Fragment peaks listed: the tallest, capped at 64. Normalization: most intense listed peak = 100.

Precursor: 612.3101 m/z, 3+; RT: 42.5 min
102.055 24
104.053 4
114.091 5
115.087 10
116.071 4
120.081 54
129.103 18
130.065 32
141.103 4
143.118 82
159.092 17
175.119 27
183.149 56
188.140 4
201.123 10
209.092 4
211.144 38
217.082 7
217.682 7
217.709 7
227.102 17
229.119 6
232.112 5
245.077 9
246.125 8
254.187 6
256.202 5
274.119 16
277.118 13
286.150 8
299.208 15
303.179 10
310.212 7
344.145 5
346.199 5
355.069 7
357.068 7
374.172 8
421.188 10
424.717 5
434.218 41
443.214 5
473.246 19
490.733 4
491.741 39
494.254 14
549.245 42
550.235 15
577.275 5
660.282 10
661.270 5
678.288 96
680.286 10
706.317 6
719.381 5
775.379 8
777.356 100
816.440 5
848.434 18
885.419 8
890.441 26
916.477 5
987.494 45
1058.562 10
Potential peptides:
1. LK(cam)SWFEPLVEDMQR	about even
2. (cam)-LKSWFEPLVEDMQR	less likely
Marked peaks, assuming the first: 102.06 (immonium E) | 104.05 (immonium M) | 120.08 (immonium F) | 141.10 (b_2-H2O++) | 159.09 (immonium W) | 175.12 (y_1) | 183.15 (internal PL-CO) | 201.12 (internal VE-CO) | 209.09 (internal EP-H2O) | 211.14 (internal PL) | 217.08 (internal ED-CO) | 227.10 (internal EP) | 229.12 (internal VE) | 245.08 (internal ED) | 246.13 (internal SW-CO) | 274.12 (internal SW) | 277.12 (internal FE) | 286.15 (y_2-NH3) | 299.21 (b_2) | 303.18 (y_2) | 310.21 (internal PLV) | 344.15 (internal VED) | 374.17 (internal FEP) | 421.19 (internal SWF) | 424.72 (b_6++) | 434.22 (y_3) | 473.25 (b_7++) | 494.25 (y_8++) | 549.25 (y_4) | 660.28 (y_5-H2O) | 678.29 (y_5) | 777.36 (y_6) | 848.43 (b_6) | 890.44 (y_7) | 987.49 (y_8) | 1058.56 (b_8)

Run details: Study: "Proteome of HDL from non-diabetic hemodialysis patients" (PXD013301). The biological material was derived from Homo sapiens. Recorded for this sample: material: HDL from plasma; clinical group: hemodialysis, non-diabetic. Enzyme: trypsin. Instrument = Q Exactive.